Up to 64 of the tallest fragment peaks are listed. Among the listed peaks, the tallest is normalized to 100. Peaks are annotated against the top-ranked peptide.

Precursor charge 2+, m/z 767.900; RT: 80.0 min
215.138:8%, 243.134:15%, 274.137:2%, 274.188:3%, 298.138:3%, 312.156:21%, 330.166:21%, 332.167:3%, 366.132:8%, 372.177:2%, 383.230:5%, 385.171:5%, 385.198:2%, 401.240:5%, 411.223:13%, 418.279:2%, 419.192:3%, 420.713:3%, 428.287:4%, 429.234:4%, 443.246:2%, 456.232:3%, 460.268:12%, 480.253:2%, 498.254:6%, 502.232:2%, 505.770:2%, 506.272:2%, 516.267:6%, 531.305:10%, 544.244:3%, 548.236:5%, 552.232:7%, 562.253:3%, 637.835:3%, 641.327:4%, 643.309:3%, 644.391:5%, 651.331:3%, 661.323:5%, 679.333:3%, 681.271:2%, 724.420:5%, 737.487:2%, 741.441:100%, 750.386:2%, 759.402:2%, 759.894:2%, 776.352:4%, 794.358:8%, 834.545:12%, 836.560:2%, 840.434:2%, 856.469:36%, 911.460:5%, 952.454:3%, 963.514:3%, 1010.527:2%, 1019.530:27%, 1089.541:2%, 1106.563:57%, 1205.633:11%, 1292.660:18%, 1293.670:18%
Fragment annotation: no ion series assigned
First choice: unidentified

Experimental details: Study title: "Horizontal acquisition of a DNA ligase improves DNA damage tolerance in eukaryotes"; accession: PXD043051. Source organism: Adineta vaga. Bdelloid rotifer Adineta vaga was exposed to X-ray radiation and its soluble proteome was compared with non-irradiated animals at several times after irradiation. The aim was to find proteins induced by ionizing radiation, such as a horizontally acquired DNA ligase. Experimental condition: material: whole animal soluble protein extract. Protease: trypsin. The spectra were recorded on timsTOF Pro.